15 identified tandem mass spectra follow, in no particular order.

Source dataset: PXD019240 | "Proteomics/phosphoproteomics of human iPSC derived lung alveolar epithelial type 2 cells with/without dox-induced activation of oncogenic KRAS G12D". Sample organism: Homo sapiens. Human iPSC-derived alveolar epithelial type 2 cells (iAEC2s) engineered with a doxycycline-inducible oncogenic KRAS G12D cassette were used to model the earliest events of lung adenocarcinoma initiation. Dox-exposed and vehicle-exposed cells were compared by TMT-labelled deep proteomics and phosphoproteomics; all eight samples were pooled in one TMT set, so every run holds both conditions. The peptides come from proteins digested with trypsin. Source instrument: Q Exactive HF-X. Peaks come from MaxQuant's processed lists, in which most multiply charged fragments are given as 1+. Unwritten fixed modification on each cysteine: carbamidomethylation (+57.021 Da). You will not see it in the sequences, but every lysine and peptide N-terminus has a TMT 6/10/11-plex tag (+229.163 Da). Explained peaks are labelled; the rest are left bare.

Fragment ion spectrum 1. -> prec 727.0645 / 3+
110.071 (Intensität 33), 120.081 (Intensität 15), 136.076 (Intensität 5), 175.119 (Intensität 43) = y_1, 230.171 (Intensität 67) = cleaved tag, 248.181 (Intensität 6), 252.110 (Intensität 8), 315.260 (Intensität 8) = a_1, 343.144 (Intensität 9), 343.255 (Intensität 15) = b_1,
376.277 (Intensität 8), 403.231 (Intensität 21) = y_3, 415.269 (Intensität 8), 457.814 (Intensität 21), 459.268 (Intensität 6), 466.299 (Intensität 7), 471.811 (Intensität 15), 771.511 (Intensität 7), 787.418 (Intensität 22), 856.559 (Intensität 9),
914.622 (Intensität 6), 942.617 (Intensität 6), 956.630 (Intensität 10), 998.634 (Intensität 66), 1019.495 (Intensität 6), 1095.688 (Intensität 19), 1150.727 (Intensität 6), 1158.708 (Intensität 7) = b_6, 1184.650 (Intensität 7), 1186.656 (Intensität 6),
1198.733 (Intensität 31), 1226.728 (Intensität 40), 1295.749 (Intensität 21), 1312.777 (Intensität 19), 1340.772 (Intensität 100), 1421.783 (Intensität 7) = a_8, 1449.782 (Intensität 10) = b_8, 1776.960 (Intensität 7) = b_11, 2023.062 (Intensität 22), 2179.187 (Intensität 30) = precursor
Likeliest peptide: LIGKQCMCLVDLDR [very likely, 90%]
Molecular formula: C87[13C]8H165N23[15N]2O26S3 | Source protein: Glutathione S-transferase C-terminal domain-containing protein (GSTCD, Q8NEC7) | Observed mass: 2178.172 Da | Residues whose order the peaks leave open: I2-C6, M7-C8, L9-D11, L12-D13

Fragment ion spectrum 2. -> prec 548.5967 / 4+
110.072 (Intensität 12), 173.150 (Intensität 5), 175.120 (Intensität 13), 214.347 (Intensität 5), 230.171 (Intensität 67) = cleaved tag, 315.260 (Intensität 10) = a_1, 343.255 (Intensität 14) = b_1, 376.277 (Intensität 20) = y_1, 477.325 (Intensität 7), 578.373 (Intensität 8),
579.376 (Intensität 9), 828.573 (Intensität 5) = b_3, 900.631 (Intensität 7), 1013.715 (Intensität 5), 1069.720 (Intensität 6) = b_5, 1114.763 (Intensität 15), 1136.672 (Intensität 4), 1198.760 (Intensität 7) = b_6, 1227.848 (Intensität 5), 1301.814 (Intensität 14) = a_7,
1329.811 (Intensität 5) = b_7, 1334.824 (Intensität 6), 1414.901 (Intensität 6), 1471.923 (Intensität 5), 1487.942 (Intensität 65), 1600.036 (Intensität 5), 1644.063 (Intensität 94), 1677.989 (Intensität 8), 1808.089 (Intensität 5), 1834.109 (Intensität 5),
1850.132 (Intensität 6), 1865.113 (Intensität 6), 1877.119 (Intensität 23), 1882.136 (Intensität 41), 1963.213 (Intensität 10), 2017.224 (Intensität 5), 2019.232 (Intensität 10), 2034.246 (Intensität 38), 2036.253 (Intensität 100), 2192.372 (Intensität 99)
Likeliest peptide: LQKLQEMKEK [very likely, 90%]
Molecular formula: C87[13C]16H179N19[15N]4O25S | Source protein: Structural maintenance of chromosomes protein 2 (SMC2, O95347) | Observed mass: 2190.358 Da | Residues whose order the peaks leave open: Q2-K3, L4-Q5, K8-E9

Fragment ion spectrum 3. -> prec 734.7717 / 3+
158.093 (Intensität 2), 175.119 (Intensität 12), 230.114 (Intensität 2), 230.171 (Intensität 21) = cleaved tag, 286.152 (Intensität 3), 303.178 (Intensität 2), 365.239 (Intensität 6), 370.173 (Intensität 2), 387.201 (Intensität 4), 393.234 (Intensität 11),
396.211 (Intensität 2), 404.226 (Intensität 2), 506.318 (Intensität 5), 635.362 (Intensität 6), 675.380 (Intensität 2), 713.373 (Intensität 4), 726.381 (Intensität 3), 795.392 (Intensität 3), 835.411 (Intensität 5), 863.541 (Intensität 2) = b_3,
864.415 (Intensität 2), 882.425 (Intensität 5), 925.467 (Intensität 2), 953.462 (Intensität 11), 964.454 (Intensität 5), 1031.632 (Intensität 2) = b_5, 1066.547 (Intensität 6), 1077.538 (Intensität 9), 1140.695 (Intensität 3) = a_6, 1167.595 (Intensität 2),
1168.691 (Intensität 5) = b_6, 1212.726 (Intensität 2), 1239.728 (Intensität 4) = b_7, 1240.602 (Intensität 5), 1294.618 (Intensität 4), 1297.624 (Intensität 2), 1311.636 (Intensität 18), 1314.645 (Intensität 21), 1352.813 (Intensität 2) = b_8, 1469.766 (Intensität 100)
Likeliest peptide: FKEPAHALAFQQK [very likely, 90%]
Molecular formula: C95[13C]12H167N22[15N]3O24 | Source protein: RNA-binding protein 33 (RBM33, Q96EV2) | Observed mass: 2201.293 Da | Residues whose order the peaks leave open: F1-E3, P4-A5, A9-K13

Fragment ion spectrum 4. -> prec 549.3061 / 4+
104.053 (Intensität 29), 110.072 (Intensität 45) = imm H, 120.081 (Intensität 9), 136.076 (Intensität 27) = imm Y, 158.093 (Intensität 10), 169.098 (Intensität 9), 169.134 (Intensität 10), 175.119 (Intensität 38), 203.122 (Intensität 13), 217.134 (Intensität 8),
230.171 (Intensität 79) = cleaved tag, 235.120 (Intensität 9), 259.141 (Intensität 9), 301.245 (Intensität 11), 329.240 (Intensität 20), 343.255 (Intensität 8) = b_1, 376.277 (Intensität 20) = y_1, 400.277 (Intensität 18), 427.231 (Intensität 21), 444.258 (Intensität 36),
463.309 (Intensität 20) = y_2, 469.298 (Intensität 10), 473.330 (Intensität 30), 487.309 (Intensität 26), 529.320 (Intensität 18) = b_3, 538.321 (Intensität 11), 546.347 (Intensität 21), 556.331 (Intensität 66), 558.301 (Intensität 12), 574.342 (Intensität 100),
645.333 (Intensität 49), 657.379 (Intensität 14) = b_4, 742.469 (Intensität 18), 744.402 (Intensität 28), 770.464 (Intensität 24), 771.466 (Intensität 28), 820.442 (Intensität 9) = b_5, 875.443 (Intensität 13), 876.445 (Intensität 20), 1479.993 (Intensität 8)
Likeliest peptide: LADQYPHLHNAELSK [very likely, 90%]
Molecular formula: C93[13C]8H158N24[15N]2O28 | Observed mass: 2193.195 Da | Residues whose order the peaks leave open: A2-D3, P6-L13

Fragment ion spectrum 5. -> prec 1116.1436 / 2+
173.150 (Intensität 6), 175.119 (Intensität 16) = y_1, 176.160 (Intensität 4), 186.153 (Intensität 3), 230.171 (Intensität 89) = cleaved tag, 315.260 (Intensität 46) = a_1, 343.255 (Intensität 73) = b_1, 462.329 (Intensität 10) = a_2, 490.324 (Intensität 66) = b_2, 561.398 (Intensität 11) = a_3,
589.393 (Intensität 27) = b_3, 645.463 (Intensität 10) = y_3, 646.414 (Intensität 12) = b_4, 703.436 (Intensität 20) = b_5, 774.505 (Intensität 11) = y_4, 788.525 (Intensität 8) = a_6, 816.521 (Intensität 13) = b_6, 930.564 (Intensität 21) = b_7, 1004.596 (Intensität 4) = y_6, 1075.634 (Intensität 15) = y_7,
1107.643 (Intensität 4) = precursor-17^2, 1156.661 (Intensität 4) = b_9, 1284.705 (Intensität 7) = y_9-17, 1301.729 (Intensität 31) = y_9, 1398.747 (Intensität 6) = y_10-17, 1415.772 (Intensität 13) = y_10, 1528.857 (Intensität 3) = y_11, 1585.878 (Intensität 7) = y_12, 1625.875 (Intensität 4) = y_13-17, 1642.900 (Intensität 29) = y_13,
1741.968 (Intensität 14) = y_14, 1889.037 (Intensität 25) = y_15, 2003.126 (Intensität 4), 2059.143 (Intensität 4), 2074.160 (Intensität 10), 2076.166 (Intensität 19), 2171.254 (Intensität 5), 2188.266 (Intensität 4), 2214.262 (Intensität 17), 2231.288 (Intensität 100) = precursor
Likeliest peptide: IFVGGLNPEATEEKIR [near certain, 99%]
Molecular formula: C95[13C]8H169N23[15N]2O29 | Observed mass: 2230.273 Da | Residues whose order the peaks leave open: P8-E9, T11-E12, K14-I15

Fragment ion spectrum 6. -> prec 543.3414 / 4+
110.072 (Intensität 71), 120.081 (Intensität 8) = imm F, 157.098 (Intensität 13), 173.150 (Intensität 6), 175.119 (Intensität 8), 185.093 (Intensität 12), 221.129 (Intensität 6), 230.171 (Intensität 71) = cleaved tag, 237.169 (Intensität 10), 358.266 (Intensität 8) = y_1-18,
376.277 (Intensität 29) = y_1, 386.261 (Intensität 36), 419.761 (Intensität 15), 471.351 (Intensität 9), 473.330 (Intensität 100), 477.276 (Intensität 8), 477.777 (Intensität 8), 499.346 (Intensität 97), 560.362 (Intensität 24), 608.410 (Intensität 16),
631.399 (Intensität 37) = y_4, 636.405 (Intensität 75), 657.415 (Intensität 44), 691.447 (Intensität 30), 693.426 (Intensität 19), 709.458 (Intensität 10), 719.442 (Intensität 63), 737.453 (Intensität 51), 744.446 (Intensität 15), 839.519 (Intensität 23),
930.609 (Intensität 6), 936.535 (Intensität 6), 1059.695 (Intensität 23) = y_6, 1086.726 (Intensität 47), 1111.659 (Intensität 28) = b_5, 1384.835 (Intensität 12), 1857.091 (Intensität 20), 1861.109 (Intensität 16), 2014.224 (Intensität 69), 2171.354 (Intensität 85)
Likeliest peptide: YKVFDAKPSAK [very likely, 90%]
Molecular formula: C91[13C]16H172N18[15N]4O24 | Source protein: Heterogeneous nuclear ribonucleoprotein L-like (HNRNPLL, Q8WVV9) | Observed mass: 2169.336 Da | Residues whose order the peaks leave open: Y1-D5, A6-K7, P8-A10

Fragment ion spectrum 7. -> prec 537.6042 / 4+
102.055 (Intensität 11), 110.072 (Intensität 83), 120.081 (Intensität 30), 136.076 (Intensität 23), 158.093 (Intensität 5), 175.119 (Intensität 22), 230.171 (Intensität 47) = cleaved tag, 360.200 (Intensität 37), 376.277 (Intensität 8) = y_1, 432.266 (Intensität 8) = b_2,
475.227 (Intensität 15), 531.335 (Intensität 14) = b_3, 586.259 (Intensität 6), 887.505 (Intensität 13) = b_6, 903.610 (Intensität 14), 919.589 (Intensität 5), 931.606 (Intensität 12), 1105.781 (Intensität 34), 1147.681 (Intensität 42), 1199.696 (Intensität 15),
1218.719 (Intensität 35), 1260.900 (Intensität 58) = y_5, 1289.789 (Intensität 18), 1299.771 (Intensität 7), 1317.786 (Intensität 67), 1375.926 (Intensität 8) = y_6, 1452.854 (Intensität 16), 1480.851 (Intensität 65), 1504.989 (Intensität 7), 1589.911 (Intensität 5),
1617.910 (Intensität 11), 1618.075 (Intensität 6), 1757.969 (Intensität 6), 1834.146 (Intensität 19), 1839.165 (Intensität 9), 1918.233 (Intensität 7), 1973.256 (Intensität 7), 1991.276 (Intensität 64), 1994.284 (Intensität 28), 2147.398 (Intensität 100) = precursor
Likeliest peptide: TTVIQDGIKKK [very likely, 90%]
Molecular formula: C86[13C]16H179N19[15N]4O25 | Source protein: General transcription factor 3C polypeptide 1 (GTF3C1, Q12789) | Observed mass: 2146.388 Da | Residues whose order the peaks leave open: T1-T2, I4-Q5, G7-K10

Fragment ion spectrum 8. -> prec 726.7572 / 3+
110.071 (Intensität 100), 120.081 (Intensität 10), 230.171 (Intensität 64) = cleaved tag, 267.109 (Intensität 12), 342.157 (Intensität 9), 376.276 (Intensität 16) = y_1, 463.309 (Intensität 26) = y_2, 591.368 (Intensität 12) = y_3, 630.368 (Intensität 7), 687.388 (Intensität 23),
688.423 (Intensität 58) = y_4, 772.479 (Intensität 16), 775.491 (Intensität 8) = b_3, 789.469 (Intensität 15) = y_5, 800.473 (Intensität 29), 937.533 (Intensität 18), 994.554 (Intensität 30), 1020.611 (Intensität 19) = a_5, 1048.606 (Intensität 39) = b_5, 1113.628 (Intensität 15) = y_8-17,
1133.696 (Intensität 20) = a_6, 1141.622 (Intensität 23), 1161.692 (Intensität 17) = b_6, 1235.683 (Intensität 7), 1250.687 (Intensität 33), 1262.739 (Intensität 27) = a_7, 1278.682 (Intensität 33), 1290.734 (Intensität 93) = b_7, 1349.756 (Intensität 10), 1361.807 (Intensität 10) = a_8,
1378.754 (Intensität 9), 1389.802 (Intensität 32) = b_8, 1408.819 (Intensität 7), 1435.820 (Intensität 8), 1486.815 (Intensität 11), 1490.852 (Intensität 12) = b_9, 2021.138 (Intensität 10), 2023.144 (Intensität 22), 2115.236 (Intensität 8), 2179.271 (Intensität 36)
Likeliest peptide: MGKLCIEVTPQSK [near certain, 99%]
Molecular formula: C87[13C]12H171N20[15N]3O26S2 | Source protein: ATP-binding cassette sub-family E member 1 (ABCE1, P61221) | Observed mass: 2177.250 Da | Residues whose order the peaks leave open: M1-K3, L4-C5

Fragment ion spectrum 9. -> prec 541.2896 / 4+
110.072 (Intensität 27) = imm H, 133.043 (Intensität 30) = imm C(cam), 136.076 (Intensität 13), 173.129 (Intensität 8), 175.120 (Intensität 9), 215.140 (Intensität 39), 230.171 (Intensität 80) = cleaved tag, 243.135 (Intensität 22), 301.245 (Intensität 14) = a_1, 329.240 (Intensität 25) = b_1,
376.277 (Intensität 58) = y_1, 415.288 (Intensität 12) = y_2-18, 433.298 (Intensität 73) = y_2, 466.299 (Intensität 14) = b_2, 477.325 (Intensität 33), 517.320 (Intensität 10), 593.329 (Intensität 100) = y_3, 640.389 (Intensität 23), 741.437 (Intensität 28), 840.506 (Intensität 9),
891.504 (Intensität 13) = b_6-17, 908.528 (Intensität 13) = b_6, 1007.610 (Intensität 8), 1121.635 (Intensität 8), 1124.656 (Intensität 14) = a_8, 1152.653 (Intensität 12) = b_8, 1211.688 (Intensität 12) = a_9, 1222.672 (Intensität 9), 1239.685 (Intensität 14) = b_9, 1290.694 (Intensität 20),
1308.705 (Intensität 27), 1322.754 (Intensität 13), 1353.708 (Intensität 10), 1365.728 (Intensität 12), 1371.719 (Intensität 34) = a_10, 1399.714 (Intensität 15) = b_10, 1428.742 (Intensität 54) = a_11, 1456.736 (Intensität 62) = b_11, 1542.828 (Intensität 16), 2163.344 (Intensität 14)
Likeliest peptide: VHTGQRPFSCGICGK [near certain, 99%]
Molecular formula: C87[13C]8H154N26[15N]2O25S2 | Source protein: Zinc finger protein 768 (ZNF768, Q9H5H4) | Observed mass: 2161.129 Da | Residues whose order the peaks leave open: T3-R6, P7-F8

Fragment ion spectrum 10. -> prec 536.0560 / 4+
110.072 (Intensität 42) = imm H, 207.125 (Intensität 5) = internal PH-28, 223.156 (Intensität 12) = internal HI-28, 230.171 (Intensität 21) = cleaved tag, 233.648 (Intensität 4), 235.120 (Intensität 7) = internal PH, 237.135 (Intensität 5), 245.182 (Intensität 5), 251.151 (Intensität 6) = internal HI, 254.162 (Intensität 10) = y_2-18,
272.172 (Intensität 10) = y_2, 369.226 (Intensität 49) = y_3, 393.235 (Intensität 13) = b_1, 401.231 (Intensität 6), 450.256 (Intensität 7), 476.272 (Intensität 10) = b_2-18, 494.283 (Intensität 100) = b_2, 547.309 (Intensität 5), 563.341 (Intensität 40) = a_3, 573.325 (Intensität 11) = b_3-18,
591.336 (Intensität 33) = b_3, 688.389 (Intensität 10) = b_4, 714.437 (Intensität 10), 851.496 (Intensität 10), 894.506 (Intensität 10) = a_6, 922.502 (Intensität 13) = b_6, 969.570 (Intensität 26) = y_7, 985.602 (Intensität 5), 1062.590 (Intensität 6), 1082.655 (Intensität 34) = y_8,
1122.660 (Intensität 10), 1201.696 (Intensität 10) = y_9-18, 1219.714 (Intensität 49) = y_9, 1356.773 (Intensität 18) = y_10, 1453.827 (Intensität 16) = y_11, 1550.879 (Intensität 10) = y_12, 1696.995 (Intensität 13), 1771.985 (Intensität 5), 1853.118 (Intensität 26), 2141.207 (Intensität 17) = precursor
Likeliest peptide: YTPPPHHIGKGEPRP [near certain, 99%]
Molecular formula: C93[13C]8H155N25[15N]2O24 | Source protein: NADH dehydrogenase [ubiquinone] iron-sulfur protein 5 (NDUFS5, O43920) | Observed mass: 2140.195 Da | Residues whose order the peaks leave open: G9-E12, R14-P15

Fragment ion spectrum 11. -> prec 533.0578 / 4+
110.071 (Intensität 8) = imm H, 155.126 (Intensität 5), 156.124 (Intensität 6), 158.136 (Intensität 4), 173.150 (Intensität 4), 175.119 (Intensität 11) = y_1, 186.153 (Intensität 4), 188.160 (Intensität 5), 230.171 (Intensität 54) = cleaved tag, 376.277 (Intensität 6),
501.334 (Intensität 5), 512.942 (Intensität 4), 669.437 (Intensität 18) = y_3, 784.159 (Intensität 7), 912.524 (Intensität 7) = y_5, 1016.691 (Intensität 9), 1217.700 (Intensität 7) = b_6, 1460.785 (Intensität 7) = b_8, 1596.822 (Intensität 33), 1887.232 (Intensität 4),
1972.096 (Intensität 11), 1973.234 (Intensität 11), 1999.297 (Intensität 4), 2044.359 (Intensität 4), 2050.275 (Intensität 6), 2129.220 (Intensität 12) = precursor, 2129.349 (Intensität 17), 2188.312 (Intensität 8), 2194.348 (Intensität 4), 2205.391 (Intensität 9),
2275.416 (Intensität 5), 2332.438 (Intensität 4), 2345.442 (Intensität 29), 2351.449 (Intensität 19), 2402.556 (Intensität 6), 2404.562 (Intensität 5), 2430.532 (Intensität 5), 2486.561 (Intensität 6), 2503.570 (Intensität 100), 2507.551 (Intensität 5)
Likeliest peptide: ECLKLDQDHKR [very likely, 90%]
Molecular formula: C83[13C]12H160N23[15N]3O26S | Source protein: DnaJ homolog subfamily C member 3 (DNAJC3, Q13217) | Observed mass: 2128.202 Da | Residues whose order the peaks leave open: E1-D6, Q7-D8, H9-K10

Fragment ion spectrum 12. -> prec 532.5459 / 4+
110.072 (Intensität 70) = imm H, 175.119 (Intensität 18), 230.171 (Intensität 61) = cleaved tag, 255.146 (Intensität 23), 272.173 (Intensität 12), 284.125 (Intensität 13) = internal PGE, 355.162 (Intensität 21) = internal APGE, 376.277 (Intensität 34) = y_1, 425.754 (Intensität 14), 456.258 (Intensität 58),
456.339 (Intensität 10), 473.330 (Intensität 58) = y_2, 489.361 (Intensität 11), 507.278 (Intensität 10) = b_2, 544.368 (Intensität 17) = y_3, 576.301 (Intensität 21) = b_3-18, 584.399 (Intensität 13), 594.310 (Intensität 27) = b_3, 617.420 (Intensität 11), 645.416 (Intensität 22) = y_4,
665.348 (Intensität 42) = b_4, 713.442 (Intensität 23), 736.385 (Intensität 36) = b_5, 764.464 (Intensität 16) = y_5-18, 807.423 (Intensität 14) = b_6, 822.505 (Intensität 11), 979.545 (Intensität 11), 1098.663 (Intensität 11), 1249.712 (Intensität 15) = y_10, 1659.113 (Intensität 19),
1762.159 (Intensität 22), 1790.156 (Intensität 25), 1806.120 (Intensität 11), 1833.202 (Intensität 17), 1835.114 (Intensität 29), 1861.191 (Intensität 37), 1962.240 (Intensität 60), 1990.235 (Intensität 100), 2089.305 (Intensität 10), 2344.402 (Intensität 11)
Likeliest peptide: YNSAAAAPGEALHTAPK [near certain, 99%]
Molecular formula: C89[13C]8H153N23[15N]2O28 | Source protein: Iroquois-class homeodomain protein IRX-2 (IRX2, Q9BZI1) | Observed mass: 2126.154 Da | Residues whose order the peaks leave open: Y1-N2, P8-H13

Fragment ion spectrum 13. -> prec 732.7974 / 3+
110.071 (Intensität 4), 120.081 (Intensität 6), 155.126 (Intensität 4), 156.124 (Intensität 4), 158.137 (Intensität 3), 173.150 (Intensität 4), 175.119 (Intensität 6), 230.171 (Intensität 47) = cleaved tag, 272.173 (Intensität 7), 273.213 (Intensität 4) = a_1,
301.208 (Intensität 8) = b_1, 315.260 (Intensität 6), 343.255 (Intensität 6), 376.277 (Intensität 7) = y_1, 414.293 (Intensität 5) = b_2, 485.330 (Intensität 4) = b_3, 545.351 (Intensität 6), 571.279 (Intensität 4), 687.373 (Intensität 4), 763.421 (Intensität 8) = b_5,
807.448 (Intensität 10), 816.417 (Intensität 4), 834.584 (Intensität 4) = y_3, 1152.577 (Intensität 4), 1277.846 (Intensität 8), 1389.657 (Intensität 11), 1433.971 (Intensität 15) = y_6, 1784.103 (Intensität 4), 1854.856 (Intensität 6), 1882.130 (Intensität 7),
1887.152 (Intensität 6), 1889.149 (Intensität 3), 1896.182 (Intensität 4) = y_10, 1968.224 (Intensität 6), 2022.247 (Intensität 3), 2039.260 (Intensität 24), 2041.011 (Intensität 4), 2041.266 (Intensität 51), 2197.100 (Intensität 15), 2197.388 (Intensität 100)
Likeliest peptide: ALAYDKLEKTK [very likely, 90%]
Molecular formula: C90[13C]16H178N18[15N]4O26 | Source protein: Myosin-10 (MYH10, P35580) | Observed mass: 2195.370 Da | Residues whose order the peaks leave open: Y4-D5, K6-E8, K9-T10

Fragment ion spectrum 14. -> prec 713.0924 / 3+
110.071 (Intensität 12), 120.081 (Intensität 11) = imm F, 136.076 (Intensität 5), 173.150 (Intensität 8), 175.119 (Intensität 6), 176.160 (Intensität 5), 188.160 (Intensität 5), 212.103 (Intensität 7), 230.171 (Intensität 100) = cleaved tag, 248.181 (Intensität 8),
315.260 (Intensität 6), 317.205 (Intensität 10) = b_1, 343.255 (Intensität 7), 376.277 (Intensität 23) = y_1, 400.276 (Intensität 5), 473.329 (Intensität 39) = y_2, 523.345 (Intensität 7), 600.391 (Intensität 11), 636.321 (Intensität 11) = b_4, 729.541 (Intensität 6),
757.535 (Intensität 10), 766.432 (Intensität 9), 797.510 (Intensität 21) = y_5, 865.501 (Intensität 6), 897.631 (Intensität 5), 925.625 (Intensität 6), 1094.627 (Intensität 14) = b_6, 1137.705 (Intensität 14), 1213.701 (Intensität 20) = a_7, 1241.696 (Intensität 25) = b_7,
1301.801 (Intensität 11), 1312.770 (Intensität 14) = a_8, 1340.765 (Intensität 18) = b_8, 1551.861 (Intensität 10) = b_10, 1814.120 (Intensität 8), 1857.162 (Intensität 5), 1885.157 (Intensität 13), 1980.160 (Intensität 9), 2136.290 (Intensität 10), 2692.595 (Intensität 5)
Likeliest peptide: SFGDTKFVPNLPK [near certain, 99%]
Molecular formula: C92[13C]12H164N19[15N]3O25 | Source protein: Dipeptidyl peptidase 3 (DPP3, Q9NY33) | Observed mass: 2136.255 Da | Residues whose order the peaks leave open: F2-D4, T5-K6, P9-N10

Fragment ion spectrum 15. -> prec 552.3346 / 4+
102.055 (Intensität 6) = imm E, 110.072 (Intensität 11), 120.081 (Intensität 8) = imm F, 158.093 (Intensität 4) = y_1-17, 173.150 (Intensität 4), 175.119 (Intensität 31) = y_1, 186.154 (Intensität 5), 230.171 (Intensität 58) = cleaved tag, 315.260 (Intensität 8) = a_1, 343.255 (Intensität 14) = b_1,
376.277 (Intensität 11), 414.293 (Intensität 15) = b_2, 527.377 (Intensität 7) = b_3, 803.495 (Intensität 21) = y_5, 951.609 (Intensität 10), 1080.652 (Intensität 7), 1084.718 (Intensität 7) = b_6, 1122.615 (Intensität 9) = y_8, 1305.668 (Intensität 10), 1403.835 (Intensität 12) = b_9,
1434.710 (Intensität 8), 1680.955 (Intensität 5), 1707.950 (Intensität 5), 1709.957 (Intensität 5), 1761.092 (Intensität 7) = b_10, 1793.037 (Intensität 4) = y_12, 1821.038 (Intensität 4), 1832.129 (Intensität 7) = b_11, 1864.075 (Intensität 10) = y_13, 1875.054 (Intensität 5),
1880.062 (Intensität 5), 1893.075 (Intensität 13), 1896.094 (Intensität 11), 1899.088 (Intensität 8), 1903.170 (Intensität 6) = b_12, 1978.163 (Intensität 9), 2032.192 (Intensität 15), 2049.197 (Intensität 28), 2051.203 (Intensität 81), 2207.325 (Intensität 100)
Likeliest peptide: LAIAKEFGDKAAER [near certain, 99%]
Molecular formula: C91[13C]12H171N22[15N]3O27 | Source protein: G-protein-signaling modulator 1 (GPSM1, Q86YR5) | Observed mass: 2205.309 Da | Residues whose order the peaks leave open: A4-E6, F7-D9